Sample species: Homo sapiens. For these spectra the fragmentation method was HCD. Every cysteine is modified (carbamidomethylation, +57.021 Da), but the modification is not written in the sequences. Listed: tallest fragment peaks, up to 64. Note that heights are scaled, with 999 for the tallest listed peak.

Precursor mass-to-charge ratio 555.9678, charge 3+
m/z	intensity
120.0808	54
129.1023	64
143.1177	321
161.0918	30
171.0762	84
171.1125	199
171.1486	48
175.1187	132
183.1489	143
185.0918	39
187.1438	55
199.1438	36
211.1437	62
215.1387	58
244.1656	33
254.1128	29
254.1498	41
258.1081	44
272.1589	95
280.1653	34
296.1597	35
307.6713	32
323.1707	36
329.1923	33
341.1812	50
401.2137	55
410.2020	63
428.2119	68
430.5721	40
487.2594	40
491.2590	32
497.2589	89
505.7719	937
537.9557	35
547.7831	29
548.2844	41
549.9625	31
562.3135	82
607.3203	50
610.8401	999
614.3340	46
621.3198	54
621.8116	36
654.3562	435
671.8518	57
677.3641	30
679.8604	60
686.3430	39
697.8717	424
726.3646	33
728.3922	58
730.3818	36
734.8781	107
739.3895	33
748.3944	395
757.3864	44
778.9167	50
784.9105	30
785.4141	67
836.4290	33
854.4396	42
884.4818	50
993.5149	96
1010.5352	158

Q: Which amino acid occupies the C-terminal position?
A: That is arginine (R).

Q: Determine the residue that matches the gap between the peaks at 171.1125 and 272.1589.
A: Gap of 101.0464 observed, consistent with residue mass 101.0477 for threonine (T).

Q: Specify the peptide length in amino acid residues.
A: 16 residues.

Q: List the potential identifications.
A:
1) GLTSSPIPGLEGRPER, 99%

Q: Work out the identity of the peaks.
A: 175.1187: y1+ | 401.2137: y3+ | 614.3340: y5+ | 307.6713: y5++ | 1010.5352: y9+ | 505.7719: y9++ | 562.3135: y10++ | 610.8401: y11++ | 654.3562: y12++ | 697.8717: y13++ | 748.3944: y14++ | 171.1125: b2+ | 272.1589: b3+ | 993.5149: y9-NH3+ | 497.2589: y9-NH3++ | 739.3895: y14-H2O++ | 254.1498: b3-H2O+ | 341.1812: b4-H2O+ | 428.2119: b5-H2O+ | 143.1177: a2+ | 244.1656: a3+ | 549.9625: parent-H2O+++ | 183.1489: internal-PI-CO | 185.0918: internal-SP | 187.1438: internal-LT-CO | 211.1437: internal-PI | 215.1387: internal-LT

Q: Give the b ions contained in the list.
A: b2 and b3.

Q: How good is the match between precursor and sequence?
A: The calculated m/z equals 555.9688; accordingly, the error equals -1.8 ppm.

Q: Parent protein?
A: Zinc finger C3HC-type protein 1 (ZC3HC1, Q86WB0), residues 299 to 314.

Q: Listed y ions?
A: y1, y3, y5, y9, y10, y11, y12, y13 and y14.